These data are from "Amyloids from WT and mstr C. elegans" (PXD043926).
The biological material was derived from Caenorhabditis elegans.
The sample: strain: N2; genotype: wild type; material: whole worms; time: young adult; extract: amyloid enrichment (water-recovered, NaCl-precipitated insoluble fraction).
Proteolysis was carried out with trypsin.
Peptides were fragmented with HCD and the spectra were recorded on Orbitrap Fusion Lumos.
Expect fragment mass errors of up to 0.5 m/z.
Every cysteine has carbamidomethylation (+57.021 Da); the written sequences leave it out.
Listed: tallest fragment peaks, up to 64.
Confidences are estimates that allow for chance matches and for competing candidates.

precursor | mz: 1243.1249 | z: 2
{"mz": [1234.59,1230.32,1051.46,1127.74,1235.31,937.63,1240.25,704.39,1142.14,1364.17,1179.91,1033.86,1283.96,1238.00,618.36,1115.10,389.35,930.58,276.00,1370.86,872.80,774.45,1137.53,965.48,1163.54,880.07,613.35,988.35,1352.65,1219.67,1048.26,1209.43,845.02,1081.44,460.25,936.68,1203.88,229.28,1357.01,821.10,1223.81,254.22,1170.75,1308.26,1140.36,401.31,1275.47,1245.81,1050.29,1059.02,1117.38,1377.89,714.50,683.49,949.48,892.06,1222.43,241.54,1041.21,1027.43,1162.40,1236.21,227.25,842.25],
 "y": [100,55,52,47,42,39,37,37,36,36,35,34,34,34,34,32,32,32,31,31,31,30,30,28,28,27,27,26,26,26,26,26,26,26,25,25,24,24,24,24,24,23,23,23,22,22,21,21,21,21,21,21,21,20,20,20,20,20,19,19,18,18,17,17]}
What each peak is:
  276.00 y2
  389.35 y3
  460.25 y4
  618.36 y6
  774.45 y8
  1245.81 y12
  1051.46 y20++
  613.35 b6
  1352.65 b13-NH3
Proposed peptides:
1. LVGDLDDAQVDVERAN(deam)GVASALEK (prob. 45%)
2. LVGDLDDAQ(deam)VDVERANGVASALEK (prob. 10%)
Too few site-determining ions to place the modification firmly.